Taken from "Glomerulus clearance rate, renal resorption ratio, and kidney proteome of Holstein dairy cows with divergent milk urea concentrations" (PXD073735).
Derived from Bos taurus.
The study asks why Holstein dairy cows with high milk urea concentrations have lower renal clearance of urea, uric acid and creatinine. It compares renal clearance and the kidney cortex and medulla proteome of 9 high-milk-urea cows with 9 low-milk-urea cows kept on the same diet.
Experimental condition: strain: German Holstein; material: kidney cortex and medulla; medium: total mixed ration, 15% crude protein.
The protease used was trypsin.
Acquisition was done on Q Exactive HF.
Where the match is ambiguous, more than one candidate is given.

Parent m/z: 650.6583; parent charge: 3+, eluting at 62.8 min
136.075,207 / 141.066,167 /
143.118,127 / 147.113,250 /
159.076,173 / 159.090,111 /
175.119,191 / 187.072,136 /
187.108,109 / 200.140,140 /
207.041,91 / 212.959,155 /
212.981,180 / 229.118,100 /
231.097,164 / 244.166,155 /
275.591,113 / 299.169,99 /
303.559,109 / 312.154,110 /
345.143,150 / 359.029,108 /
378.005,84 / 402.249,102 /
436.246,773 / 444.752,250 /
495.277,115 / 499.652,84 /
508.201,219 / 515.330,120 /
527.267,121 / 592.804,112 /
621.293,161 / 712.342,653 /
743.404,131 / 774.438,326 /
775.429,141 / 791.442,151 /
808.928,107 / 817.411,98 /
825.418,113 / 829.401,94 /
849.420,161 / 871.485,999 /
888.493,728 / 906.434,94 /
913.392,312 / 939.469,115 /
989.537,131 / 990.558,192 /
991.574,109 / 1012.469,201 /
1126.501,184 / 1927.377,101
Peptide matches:
1) TENYILDTEPGLQESLK | 90%
PTMs: none | Elemental formula: C85H136N20O32 | Mass error: -5.1 ppm | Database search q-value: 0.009 | Protein match: Transmembrane and immunoglobulin domain-containing protein 1 (TMIGD1, Q3T113) | Taxon: Bos taurus
Assignments:
136.075,207 (immonium Y) / 141.066,167 (none) /
143.118,127 (none) / 147.113,250 (y_1) /
159.076,173 (none) / 159.090,111 (none) /
175.119,191 (none) / 187.072,136 (none) /
187.108,109 (none) / 200.140,140 (none) /
207.041,91 (none) / 212.959,155 (none) /
212.981,180 (none) / 229.118,100 (none) /
231.097,164 (b_2) / 244.166,155 (none) /
275.591,113 (none) / 299.169,99 (int(GLQ)) /
303.559,109 (none) / 312.154,110 (none) /
345.143,150 (b_3) / 359.029,108 (none) /
378.005,84 (none) / 402.249,102 (none) /
436.246,773 (y_8²⁺) / 444.752,250 (none) /
495.277,115 (none) / 499.652,84 (none) /
508.201,219 (b_4) / 515.330,120 (none) /
527.267,121 (none) / 592.804,112 (none) /
621.293,161 (b_5) / 712.342,653 (none) /
743.404,131 (none) / 774.438,326 (y_7) /
775.429,141 (none) / 791.442,151 (none) /
808.928,107 (none) / 817.411,98 (none) /
825.418,113 (none) / 829.401,94 (none) /
849.420,161 (none) / 871.485,999 (y_8) /
888.493,728 (none) / 906.434,94 (none) /
913.392,312 (none) / 939.469,115 (none) /
989.537,131 (none) / 990.558,192 (none) /
991.574,109 (none) / 1012.469,201 (none) /
1126.501,184 (none) / 1927.377,101 (none)